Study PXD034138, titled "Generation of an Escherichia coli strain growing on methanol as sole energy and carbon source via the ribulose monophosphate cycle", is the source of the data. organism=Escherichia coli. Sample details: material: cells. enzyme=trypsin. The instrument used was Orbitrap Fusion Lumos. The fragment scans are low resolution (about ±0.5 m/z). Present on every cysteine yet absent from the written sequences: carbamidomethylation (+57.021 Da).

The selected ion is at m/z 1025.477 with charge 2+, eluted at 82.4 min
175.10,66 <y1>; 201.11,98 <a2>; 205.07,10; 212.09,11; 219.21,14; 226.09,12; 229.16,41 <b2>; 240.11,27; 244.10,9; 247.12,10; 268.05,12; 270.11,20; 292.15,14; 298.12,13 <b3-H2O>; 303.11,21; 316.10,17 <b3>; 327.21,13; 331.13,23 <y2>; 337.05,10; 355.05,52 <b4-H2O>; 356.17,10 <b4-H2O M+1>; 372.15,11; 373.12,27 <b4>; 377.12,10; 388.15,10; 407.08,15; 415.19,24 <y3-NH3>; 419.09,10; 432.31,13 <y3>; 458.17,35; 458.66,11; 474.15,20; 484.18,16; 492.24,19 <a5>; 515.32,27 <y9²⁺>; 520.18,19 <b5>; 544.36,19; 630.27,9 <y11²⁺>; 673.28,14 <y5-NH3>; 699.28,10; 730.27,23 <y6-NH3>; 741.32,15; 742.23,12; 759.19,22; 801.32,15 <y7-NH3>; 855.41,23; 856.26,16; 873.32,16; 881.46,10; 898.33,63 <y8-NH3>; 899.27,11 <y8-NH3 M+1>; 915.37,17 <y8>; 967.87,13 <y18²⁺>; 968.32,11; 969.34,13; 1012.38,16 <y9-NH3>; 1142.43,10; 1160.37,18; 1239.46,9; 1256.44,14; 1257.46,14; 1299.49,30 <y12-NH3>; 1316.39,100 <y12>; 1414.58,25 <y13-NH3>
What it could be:
  DLSGFVDGTENPAGEETRR, 99%
Modified residues: none
Monoisotopic mass: 2048.9399 Da
Matched intensity: 59%
Backbone bonds with an ion: 12 of 18
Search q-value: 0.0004
Neutral mass: 2048.939 Da
Stretches of unproven order: V6-D7, T9-E10, P12-E16